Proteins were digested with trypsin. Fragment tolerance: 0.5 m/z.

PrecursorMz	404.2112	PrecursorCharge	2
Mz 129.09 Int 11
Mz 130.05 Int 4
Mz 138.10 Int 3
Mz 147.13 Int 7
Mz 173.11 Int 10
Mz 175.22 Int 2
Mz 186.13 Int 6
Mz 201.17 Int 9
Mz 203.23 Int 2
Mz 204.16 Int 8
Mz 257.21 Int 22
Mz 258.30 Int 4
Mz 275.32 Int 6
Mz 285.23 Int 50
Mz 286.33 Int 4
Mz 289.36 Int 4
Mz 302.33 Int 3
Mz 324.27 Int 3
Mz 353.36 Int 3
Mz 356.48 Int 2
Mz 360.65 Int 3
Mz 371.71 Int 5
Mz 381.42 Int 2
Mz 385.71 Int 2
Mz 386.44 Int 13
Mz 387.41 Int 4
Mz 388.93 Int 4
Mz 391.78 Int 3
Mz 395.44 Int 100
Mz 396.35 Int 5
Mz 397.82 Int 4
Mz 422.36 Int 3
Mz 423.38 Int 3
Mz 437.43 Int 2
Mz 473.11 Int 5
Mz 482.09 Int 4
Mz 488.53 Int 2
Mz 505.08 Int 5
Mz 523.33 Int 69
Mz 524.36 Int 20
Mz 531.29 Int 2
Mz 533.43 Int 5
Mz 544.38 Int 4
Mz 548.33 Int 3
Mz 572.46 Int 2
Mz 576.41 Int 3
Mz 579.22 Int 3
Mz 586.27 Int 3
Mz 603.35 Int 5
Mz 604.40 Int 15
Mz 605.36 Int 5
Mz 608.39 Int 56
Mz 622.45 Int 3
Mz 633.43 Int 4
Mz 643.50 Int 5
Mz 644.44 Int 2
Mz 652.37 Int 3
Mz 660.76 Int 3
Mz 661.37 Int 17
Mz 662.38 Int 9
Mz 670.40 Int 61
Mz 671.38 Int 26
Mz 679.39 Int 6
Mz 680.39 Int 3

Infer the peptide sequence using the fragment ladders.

Since the precursor at m/z 404.2112 has charge 2+, its neutral mass is 806.408 Da.

y ladder as read from the C-terminus, with water plus a proton (19.018) as the base:
y1 147.13: +128.11 = K/Q
y2 204.16: +57.03 = G
y3 275.32: +71.16 = A
y4 422.36: +147.04 = F
y5 523.33: +100.97 = T
y6 670.40: +147.07 = F
Subtracting the last y ion from MH+: 137.02 = H

For the b series, read from the N-terminus and start from a proton (1.007):
b2 285.23: +284.22 = perhaps F + H, or H + M(+15.99), or K/Q + R (order unknown)
b3 386.44: +101.21 = T
b5 604.40: +217.96 = perhaps A + F, or A + M(+15.99), or C + D, or M + S (order unknown)
b6 661.37: +56.97 = G
The gap from the last b ion to the whole peptide (MH+, less water) is 128.03, which corresponds to K/Q

For the matched peptide, HFTFAGK, the calculated mass is 806.408 Da. Note that the steps do not separate K from Q.

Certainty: 99%
What each peak is:
mz,ion
395.44,precursor-H2O 2+
523.33,y5
670.40,y6
285.23,b2
671.38,y6 iso1
257.21,a2 or y3-H2O
524.36,y5 iso1
661.37,b6
604.40,b5
386.44,b3
129.09,y1-H2O
662.38,b6 iso1
204.16,y2
147.13,y1
275.32,y3
605.36,b5 iso1
387.41,b3 iso1
422.36,y4
652.37,y6-H2O